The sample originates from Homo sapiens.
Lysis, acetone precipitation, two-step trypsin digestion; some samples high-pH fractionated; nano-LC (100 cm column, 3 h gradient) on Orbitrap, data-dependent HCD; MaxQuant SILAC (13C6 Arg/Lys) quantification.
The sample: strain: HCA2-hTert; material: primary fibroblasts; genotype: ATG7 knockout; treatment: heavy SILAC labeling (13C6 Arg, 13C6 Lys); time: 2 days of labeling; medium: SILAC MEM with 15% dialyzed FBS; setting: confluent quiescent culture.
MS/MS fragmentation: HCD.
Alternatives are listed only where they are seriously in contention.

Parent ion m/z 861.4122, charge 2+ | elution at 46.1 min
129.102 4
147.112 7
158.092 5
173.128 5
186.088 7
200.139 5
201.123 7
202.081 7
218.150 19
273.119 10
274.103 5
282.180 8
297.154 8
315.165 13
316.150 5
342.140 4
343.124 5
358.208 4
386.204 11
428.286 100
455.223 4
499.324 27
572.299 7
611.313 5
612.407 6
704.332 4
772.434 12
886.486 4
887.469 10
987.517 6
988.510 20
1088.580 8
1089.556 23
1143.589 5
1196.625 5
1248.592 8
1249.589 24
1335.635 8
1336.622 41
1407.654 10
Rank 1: ISNASC(+57.02)TTN(+0.98)C(+57.02)LAPLAK
Reliability: 99%
Alternative assignments: nothing close
Chemical formula: C70H120N20O26S2
Error: -1.5 ppm
Explained intensity: 85%
Protein's organism: Homo sapiens
Observed mass: 1720.810 Da
Ion assignments:
y1-H2O: 129.102
y1: 147.112
int NA-CO: 158.092
a2: 173.128
int NA: 186.088
y2-H2O: 200.139
b2: 201.123
int SN: 202.081
y2: 218.150
int SNA: 273.119
int LAP: 282.180
b3-H2O: 297.154
b3: 315.165
a4: 358.208
b4: 386.204
y4: 428.286
b5-H2O: 455.223
y5: 499.324
y6: 612.407
y13²⁺: 704.332
y7: 772.434
y8: 887.469
y9: 988.510
y10: 1089.556
y11: 1249.589
y12: 1336.622
y13: 1407.654